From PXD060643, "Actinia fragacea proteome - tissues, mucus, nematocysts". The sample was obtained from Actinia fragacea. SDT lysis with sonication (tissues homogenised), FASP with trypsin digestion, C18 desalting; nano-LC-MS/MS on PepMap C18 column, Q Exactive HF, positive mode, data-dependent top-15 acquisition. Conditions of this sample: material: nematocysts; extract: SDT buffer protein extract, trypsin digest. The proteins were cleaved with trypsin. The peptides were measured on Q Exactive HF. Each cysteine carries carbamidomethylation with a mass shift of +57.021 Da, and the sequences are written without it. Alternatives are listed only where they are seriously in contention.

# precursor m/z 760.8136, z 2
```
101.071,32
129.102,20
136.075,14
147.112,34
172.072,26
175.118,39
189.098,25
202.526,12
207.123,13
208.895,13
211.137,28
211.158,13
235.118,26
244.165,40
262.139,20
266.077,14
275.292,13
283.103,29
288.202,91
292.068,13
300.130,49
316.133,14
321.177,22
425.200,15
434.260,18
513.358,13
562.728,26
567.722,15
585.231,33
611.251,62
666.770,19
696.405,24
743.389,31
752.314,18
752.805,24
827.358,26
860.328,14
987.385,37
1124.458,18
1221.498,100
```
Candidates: {"NGQPHCLECYDK": "99%"}
Molecular formula: C62H93N19O22S2
Monoisotopic mass: 1519.6184 Da
Mass error: -3.8 ppm
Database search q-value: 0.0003
Fragment ions: 1221.498: y9, 611.251: y9(2+), 300.130: b3, 987.385: y7, 147.112: y1, 585.231: y4, 101.071: Q immonium, 283.103: b3-NH3, 235.118: int PH, 827.358: y6, 172.072: b2, 562.728: y8(2+), 129.102: y1-H2O, 262.139: y2, 666.770: y10-NH3(2+), 1124.458: y8, 425.200: y3, 136.075: Y immonium, 207.123: int PH-CO